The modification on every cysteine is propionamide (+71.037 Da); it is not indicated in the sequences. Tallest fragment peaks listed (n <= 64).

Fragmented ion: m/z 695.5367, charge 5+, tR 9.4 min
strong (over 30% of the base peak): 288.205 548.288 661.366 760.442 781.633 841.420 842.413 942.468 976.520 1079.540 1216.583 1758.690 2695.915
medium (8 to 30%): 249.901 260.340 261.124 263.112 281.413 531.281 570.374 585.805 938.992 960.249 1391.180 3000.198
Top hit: YPIEHGIITNWDDM(ox)EKIWHHTFYNELR
Chance of being right: 0.90
Modified residues: oxidation on M14; Formula: C160H225N41O45S; Mass error: +5.0 ppm; Backbone bonds with an ion: 7 of 26; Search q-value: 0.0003; Observed mass: 3472.647 Da
Fragment assignments:
| m/z | ion |
|---|---|
| 261.12 | b(2) |
| 288.21 | y(2) |
| 531.28 | y(4) |
| 841.42 | y(6) |
| 942.47 | y(7) |
| 1079.54 | y(8) |
| 1216.58 | y(9) |

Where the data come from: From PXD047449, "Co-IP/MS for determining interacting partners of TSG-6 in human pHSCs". The biological source of the sample is Homo sapiens. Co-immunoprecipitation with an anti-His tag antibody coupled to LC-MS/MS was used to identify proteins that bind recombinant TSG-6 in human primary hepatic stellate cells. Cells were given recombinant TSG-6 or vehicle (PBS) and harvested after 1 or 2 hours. Experimental condition: material: primary hepatic stellate cells; treatment: vehicle (PBS); time: 2 h; extract: anti-His tag co-immunoprecipitation. The enzyme used for digestion was trypsin. Data were collected with HCD fragmentation on Orbitrap Fusion.